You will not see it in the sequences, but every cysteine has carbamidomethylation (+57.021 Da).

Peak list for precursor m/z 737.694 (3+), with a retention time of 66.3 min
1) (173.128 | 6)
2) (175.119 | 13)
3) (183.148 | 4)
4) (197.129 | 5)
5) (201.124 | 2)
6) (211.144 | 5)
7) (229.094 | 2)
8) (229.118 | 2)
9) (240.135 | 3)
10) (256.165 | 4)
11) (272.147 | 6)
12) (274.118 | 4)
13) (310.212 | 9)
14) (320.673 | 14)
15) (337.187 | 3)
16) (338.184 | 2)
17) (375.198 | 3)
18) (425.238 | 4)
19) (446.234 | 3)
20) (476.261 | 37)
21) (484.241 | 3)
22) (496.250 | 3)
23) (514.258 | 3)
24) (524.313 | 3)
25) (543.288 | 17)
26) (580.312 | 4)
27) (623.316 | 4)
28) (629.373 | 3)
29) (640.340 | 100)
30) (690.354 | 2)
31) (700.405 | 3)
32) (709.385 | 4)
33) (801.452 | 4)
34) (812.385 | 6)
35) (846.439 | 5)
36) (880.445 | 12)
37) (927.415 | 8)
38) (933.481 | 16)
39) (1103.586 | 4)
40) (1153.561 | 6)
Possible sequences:
1. VPLVDGQGNFGSIDGDPPAAER (99%)
Mods: none
Calculated mass: 2210.0604 Da
Intensity explained: 70%
Bond coverage: 11 of 21
Order not shown by the fragments: V1-P2, V4-Q7, G8-N9, F10-I13, G15-D16, A20-E21
Annotated peaks:
1) (173.128 | 6) int(SI-28)
2) (175.119 | 13) y_1
3) (183.148 | 4) int(PL-28)
4) (197.129 | 5) b_2
5) (201.124 | 2) int(SI)
6) (211.144 | 5) int(PL)
7) (229.094 | 2) unknown
8) (229.118 | 2) int(ID)
9) (240.135 | 3) int(PAA)
10) (256.165 | 4) unknown
11) (272.147 | 6) y_5(2+)
12) (274.118 | 4) unknown
13) (310.212 | 9) b_3
14) (320.673 | 14) y_6(2+)
15) (337.187 | 3) int(PPAA)
16) (338.184 | 2) unknown
17) (375.198 | 3) y_3
18) (425.238 | 4) int(PLVD)
19) (446.234 | 3) y_4
20) (476.261 | 37) unknown
21) (484.241 | 3) unknown
22) (496.250 | 3) unknown
23) (514.258 | 3) unknown
24) (524.313 | 3) unknown
25) (543.288 | 17) y_5
26) (580.312 | 4) unknown
27) (623.316 | 4) y_6-17
28) (629.373 | 3) unknown
29) (640.340 | 100) y_6
30) (690.354 | 2) unknown
31) (700.405 | 3) unknown
32) (709.385 | 4) b_7
33) (801.452 | 4) unknown
34) (812.385 | 6) y_8
35) (846.439 | 5) unknown
36) (880.445 | 12) b_9
37) (927.415 | 8) y_9
38) (933.481 | 16) unknown
39) (1103.586 | 4) unknown
40) (1153.561 | 6) b_12-18

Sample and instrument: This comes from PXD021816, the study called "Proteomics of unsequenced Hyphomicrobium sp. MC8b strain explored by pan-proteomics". Species sampled: Hyphomicrobium sp. MC8b. Differential label-free shotgun proteomics of the unsequenced dichloromethane-degrading bacterium Hyphomicrobium sp. MC8b grown with dichloromethane or methanol as sole carbon source (five biological replicates each in the study), searched against a pan-proteome database of 13 Hyphomicrobium genomes. The aim was to identify proteins needed for dichloromethane degradation, notably the DcmA dehalogenase. The sample: strain: MC8b; material: cells; medium: mineral minimal medium; time: exponential phase; genome: PRJEB40967. The protease used was trypsin. MS instrument: Q Exactive HF.